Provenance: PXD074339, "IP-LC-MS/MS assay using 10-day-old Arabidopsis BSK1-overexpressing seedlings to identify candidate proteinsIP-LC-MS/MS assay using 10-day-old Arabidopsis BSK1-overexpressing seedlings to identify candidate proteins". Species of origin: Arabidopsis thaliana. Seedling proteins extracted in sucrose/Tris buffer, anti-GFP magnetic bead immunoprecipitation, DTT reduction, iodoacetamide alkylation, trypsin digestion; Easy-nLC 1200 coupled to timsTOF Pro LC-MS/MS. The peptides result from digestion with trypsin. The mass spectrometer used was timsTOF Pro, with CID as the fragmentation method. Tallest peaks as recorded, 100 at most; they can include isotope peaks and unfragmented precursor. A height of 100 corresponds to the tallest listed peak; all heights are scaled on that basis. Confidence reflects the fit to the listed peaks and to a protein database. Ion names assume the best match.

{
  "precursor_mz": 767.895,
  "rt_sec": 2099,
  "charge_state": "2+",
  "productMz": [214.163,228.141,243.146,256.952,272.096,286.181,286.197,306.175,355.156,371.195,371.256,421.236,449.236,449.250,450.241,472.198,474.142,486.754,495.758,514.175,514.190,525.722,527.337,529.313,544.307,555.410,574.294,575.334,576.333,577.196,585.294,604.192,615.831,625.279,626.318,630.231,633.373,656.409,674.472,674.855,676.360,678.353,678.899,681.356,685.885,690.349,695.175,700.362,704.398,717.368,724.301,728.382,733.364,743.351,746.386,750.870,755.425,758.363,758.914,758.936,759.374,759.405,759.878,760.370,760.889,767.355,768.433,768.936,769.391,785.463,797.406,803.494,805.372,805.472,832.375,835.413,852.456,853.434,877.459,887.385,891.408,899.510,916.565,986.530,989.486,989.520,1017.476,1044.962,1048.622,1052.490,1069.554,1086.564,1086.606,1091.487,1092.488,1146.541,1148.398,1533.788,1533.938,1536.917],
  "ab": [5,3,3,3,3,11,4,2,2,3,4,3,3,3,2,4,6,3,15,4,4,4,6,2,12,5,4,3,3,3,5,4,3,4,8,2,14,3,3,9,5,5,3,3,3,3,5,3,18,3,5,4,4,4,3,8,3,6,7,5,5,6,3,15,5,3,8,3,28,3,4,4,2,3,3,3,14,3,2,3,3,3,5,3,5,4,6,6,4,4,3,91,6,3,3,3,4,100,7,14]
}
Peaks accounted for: 575.33 y5 | 852.46 y7 +NY | 989.49 y8 +H | 1086.56 y9 +P | 674.86 y11++ +VY | 286.18 b3 +SVV | 449.24 b4 +Y | 797.41 b7 +PHN | 1017.48 b9 +YG | 835.41 y7-NH3 | 1069.55 y9-NH3 | 1146.54 b10-H2O | 472.20 internal HNYG | 450.24 b4 13C
Match: SVVYPHNYGFVPR - very strong
Modified residues: none; Calculated mass: 1533.7728 Da; Share of listed intensity explained: 24%; Measured neutral mass: 1533.775 Da; Specificity: one end was not made by the enzyme; Residues whose order the peaks leave open: S1-V2, F10-R13